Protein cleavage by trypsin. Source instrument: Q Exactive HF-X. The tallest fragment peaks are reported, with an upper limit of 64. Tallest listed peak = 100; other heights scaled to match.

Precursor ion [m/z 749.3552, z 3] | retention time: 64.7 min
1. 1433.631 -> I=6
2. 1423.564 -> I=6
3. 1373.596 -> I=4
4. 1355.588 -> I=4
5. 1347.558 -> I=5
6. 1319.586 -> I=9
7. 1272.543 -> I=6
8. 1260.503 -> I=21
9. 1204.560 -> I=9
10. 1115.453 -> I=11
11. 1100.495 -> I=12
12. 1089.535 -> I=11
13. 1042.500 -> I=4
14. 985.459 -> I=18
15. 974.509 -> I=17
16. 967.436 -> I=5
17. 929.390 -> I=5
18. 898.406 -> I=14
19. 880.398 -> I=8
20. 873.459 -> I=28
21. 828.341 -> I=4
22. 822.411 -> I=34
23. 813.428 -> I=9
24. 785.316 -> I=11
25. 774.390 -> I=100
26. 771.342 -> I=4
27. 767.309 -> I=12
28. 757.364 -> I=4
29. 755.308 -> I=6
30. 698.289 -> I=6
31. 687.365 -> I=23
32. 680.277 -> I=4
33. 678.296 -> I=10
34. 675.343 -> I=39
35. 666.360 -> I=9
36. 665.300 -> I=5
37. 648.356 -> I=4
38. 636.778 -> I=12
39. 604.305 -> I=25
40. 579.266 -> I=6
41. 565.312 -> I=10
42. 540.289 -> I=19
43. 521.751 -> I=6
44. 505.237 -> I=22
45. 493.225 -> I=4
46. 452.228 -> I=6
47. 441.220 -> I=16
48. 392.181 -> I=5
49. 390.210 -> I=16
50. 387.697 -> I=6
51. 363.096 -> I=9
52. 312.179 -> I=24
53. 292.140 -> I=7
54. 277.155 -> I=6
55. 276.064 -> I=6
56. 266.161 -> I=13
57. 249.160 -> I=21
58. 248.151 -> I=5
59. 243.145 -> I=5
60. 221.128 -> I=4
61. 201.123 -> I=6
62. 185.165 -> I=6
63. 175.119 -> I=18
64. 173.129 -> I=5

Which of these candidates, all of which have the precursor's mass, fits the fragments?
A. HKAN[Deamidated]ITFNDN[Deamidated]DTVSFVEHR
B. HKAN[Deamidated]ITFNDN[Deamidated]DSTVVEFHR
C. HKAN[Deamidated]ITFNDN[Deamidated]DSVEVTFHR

The answer is A, HKAN[Deamidated]ITFNDN[Deamidated]DTVSFVEHR. b and y ions matched to peaks: 24 for A, 18 for B and 17 for C.

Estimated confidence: 0.95
Fragment ions:
  175.12 y1
  312.18 y2
  441.22 y3
  540.29 y4
  687.37 y5
  774.39 y6
  387.70 y6^2+
  873.46 y7
  974.51 y8
  1089.54 y9
  1204.56 y10
  1319.59 y11
  1433.63 y12
  266.16 b2
  452.23 b4
  565.31 b5
  666.36 b6
  813.43 b7
  1042.50 b9
  521.75 b9^2+
  579.27 b10^2+
  1272.54 b11
  636.78 b11^2+
  1373.60 b12
  757.36 y6-17
  248.15 b2-18
  1355.59 b12-18
  678.30 b12-18^2+
  771.34 b14-18^2+
  173.13 internal-TV-28
  201.12 internal-TV